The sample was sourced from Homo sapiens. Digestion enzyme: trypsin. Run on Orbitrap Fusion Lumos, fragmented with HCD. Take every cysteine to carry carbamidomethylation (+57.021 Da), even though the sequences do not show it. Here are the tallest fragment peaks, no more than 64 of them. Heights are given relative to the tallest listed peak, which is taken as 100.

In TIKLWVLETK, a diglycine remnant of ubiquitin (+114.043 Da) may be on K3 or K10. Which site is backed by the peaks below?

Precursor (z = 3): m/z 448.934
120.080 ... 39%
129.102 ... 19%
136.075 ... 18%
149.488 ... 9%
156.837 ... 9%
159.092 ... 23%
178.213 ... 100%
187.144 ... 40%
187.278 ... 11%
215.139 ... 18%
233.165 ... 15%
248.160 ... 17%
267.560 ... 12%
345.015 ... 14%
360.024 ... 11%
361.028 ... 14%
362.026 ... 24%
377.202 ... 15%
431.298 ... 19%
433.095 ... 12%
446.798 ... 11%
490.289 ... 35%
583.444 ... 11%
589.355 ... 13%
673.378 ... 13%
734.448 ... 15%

Localized to K3: TIK[GG]LWVLETK. The fragment evidence, y(2) at 248.160, y(3) at 377.202 and y(4) at 490.289, agrees with K3 but not with K10.

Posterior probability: 99%
Labelled peaks: y(1)-H2O (129.102), imm(W) (159.092), a(2) (187.144), b(2) (215.139), y(2) (248.160), y(3) (377.202), y(4) (490.289), y(5) (589.355)